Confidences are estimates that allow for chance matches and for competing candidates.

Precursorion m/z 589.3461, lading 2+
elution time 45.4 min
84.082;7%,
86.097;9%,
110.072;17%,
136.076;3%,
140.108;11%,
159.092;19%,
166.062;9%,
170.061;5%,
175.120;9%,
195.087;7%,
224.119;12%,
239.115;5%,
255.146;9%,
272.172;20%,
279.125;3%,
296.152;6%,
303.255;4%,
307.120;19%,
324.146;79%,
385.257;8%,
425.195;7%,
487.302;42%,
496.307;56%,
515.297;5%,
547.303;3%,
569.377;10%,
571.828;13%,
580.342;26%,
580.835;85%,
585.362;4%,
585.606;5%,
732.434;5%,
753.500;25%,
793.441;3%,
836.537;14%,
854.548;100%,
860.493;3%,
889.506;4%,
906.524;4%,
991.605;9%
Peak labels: y1 +R (175.12), y2 +P (272.17), y3 +L (385.26), y4 +K(+56.03) (569.38), y5 +K(+56.03) (753.50), y6 +T (854.55), y7 +H (991.61), y7^2 (496.31), b2 +WH (324.15), b3 +T (425.20), b5 +K(+56.03)K(+56.03) (793.44), b6 +L (906.52), y2-NH3 (255.15), y6-H2O (836.54), y7-H2O^2 (487.30), a2 (296.15), precursor-H2O^2 (580.34), precursor-NH3^2 (580.84), internal-HT (239.12), imm. L/I (86.10), imm. H (110.07), imm. W (159.09)
Possible peptides:
- WHTK(+56.03)K(+56.03)LPR [0.90]
Modified residues: propionylation on K4 and propionylation on K5 | Cleavages seen: 7 of 7 | Neutral mass: 1176.678 Da

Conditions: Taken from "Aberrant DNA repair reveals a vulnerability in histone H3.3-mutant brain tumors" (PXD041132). Sample organism: Homo sapiens. Proteins were cut into peptides with trypsin. Instrument: Q Exactive HF (fragmentation by HCD).